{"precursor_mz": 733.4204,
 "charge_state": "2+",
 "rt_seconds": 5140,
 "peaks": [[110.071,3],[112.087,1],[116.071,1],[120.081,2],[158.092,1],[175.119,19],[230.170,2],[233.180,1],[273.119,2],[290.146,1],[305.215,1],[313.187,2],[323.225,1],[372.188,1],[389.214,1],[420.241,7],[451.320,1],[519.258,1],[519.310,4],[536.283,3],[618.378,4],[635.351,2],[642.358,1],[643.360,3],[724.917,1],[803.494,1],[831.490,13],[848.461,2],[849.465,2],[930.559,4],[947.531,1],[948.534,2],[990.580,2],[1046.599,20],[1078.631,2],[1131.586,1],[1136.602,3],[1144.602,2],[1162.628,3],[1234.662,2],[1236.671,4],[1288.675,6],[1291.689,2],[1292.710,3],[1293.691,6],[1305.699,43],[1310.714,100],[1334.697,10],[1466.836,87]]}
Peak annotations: 1046.599 is y9, 175.119 is y1, 831.490 is b5, 420.241 is b1, 618.378 is b3, 519.310 is b2, 930.559 is b6, 536.283 is y4, 120.081 is imm F, 273.119 is y2-NH3, 635.351 is y5, 313.187 is internal VVN, 848.461 is y7, 305.215 is whole tag, 803.494 is a5, 947.531 is y8, 158.092 is y1-NH3, 290.146 is y2, 112.087 is imm R-NH3, 519.258 is y4-NH3, 372.188 is y3-NH3, 389.214 is y3
Rank 1: [TMTpro]-DVVNVVFVDR
Reliability: 0.99
Modifications: a TMTpro tag on the N-terminus; Monoisotopic mass: 1464.8261 Da; Share of listed intensity explained: 25%; Bond coverage: 8 of 9; From protein: Ferredoxin-2, mitochondrial (Fdx2, A6JNN6); Protein positions: 57-66; Precursor neutral mass: 1464.826 Da

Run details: Derived from Rattus norvegicus. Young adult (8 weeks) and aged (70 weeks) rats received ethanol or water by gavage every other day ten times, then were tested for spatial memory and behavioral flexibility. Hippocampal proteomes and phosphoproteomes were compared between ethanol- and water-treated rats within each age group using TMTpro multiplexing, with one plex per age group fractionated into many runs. Peptides were generated by digestion with trypsin. The instrument used was Q Exactive HF.